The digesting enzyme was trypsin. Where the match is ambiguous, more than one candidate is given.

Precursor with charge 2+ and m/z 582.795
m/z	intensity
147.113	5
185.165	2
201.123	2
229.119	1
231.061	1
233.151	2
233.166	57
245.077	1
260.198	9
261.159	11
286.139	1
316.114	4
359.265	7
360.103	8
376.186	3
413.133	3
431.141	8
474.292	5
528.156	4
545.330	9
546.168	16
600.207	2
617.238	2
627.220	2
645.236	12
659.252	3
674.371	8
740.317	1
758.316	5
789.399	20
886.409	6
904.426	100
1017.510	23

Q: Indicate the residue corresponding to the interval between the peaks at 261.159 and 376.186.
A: A gap of 115.027 fits aspartate (D), residue mass 115.027.

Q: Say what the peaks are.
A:
y(1) +K 147.11
y(2) +L 260.20
y(3) +V 359.27
y(4) +D 474.29
y(5) +A 545.33
y(6) +E 674.37
y(7) +D 789.40
y(8) +D 904.43
y(9) +L 1017.51
b(2) +FL 261.16
b(3) +D 376.19
y(8)-18 886.41
a(2) 233.17
internal LD-28 201.12
internal LD 229.12
internal DD 231.06
internal DE 245.08
internal ADV 286.14
internal DEA 316.11
internal DDE 360.10
internal DDEA 431.14

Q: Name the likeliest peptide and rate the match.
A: FLDDEADVLK [firm]

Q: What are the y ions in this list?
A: y1, y2, y3, y4, y5, y6, y7, y8 and y9.

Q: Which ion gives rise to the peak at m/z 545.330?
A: The signal at m/z 545.330 is annotated y(5): the last 5 residues (ADVLK), charge 1+.

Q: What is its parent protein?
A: Probable alpha,alpha-trehalose-phosphate synthase [UDP-forming] 8 (TPS8, Q0WUI9), residues 820 to 829; number of other genes with the same peptide: 3.

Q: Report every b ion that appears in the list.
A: b2 and b3.